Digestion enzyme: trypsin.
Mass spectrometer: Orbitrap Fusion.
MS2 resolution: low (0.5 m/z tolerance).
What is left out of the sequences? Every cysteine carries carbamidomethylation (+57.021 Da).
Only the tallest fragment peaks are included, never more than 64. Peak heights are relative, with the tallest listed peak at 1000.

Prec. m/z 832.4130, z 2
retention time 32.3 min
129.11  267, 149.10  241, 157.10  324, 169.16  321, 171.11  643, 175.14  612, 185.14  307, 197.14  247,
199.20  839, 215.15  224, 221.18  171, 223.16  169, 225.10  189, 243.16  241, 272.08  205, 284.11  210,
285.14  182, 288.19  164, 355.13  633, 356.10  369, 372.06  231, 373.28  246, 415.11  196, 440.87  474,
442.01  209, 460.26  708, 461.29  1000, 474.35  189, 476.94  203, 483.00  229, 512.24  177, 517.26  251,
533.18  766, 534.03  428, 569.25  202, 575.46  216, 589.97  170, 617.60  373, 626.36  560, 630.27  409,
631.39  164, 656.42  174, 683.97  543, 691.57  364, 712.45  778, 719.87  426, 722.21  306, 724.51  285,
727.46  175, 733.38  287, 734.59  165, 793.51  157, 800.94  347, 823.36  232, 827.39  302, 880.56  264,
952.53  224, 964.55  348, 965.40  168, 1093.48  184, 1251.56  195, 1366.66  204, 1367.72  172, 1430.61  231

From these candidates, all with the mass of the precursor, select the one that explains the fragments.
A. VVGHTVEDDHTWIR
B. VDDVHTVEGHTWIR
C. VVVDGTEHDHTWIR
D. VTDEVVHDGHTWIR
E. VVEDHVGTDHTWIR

Selected: C, VVVDGTEHDHTWIR.

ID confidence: 99%
Peak labels: y1 (175.14), y2 (288.19), y3 (474.35), y4 (575.46), y5 (712.45), y6 (827.39), y7 (964.55), y7++ (483.00), y8 (1093.48), y10 (1251.56), y10++ (626.36), y11 (1366.66), y11++ (683.97), y12++ (733.38), b2 (199.20), b9 (952.53), b9++ (476.94), y1-H2O (157.10), y12-H2O++ (724.51), a2 (171.11), parent-H2O++ (823.36), y7 M+1 (965.40), y11 M+1 (1367.72)